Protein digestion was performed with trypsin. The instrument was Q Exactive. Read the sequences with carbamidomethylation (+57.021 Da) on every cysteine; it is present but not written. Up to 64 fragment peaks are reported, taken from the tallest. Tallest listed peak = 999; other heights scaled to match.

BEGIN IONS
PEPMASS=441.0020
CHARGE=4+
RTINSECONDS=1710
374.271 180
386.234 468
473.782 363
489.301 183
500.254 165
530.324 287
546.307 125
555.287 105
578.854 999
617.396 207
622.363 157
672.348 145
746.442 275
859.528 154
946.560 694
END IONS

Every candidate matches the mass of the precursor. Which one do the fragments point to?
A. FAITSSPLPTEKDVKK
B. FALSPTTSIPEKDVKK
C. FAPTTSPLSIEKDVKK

Which one? C, FAPTTSPLSIEKDVKK. Number of matched b and y ions: 4 for A, 4 for B and 11 for C.

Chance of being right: 0.99
Labelled peaks: 374.27 (y3) | 386.23 (y10+++) | 473.78 (y8++) | 489.30 (y4) | 500.25 (b5-H2O) | 530.32 (y9++) | 578.85 (y10++) | 617.40 (y5) | 622.36 (y11++) | 746.44 (y6) | 859.53 (y7) | 946.56 (y8)